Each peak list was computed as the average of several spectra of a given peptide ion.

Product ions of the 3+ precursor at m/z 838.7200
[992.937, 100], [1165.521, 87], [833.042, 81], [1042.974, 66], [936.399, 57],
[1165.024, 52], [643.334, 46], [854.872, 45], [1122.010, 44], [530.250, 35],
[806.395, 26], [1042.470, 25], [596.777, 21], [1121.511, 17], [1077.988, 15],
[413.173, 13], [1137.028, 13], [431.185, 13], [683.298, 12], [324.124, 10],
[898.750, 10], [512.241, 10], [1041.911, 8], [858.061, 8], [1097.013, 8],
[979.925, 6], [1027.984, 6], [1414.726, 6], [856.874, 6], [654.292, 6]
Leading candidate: GQSSAVLYSQEGN(+0.98)GFEHIMTETK
Confidence in the match: very likely
Modified residues: deamidation on N13
Chemical formula: C107H164N28O40S
Monoisotopic mass: 2513.1380 Da
Order taken from the database: G1-Q2, S9-G12, G14-K23
Fragment assignments: 413.17 [b5-H2O] | 431.19 [b5] | 512.24 [b6-H2O] | 530.25 [b6] | 596.78 [y10++] | 643.33 [b7] | 654.29 [y11++] | 806.40 [b8] | 833.04 [parent-NH3+++] | 854.87 [y15++] | 936.40 [y16++] | 992.94 [y17++] | 1042.47 [y18++] | 1077.99 [y19++] | 1121.51 [y20++] | 1122.01 [y20++ isotope] | 1165.02 [y21++] | 1165.52 [y21++ isotope]

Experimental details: The origin of the sample is Zea mays. Fragmentation by CID.